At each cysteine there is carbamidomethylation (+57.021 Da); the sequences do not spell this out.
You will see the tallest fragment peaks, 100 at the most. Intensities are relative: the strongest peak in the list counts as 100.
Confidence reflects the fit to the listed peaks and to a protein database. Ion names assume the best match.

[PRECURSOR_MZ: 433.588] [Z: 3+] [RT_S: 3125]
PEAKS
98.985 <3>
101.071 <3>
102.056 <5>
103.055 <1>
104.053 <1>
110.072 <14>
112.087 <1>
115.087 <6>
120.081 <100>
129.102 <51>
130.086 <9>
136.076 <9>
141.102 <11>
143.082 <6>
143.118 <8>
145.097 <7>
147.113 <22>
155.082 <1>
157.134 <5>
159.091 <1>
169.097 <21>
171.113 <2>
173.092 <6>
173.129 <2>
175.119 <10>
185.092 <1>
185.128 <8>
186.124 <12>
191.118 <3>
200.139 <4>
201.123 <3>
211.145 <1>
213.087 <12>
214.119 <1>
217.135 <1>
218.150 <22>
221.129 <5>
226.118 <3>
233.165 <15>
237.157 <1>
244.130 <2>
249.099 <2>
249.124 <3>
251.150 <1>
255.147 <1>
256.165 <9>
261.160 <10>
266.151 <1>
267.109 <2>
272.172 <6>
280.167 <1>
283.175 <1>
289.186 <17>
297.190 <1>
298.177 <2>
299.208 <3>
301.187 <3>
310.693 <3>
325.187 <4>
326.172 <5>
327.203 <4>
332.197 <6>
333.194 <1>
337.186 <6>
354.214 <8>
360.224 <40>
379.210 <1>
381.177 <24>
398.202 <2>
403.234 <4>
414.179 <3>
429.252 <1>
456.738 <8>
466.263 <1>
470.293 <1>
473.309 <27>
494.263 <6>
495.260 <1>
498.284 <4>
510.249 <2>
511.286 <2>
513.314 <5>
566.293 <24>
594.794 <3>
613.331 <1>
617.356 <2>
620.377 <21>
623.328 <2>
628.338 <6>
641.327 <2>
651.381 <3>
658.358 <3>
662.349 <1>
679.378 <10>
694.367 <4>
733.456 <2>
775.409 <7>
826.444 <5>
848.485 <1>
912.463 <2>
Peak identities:
147.113: y1
218.150: y2
289.186: y3
145.097: y3++
360.224: y4
473.309: y5
237.157: y5++
620.377: y6
310.693: y6++
733.456: y7
848.485: y8
186.124: b2
283.175: b3
354.214: b4
566.293: b6
679.378: b7
826.444: b8
129.102: y1-H2O
130.086: y1-NH3
200.139: y2-H2O
201.123: y2-NH3
169.097: b2-NH3
266.151: b3-NH3
337.186: b4-NH3
662.349: b7-NH3
651.381: a7
115.087: int(AA-CO)
143.082: int(AA)
157.134: int(LA-CO)
185.092: int(PD-CO)
185.128: int(LA)
213.087: int(PD)
214.119: int(AAA)
256.165: int(LAA)
297.190: int(KPA)
326.172: int(PDI)
327.203: int(LAAA)
332.197: int(FLA)
381.177: int(PAPD)
403.234: int(FLAA)
494.263: int(PAPDI)
641.327: int(PAPDIF)
120.081: Imm-F
Possible sequences:
1) GKPAPDIFLAAAK [99%]
Calculated mass: 1297.7394 Da; Matched intensity: 72%; Organism: Myxococcus xanthus; Neutral mass: 1297.742 Da; Order not shown by the fragments: G1-K2
Looks chimeric with: IFEHFDQLPR, 3+, precursor 434.56. Ions: y1 175.119, b2 261.160, y2 272.172, y4 513.314, y5 628.338, y6 775.409, y7 912.463

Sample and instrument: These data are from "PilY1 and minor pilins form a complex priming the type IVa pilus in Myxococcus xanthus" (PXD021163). The material is from Myxococcus xanthus DK 1622. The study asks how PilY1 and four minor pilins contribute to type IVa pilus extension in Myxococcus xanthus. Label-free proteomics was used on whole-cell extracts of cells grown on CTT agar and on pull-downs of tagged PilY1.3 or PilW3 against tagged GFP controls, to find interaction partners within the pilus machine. Recorded for this sample: strain: DK1622 derivative. Digest: trypsin. The mass spectrometer used for acquisition was Q Exactive.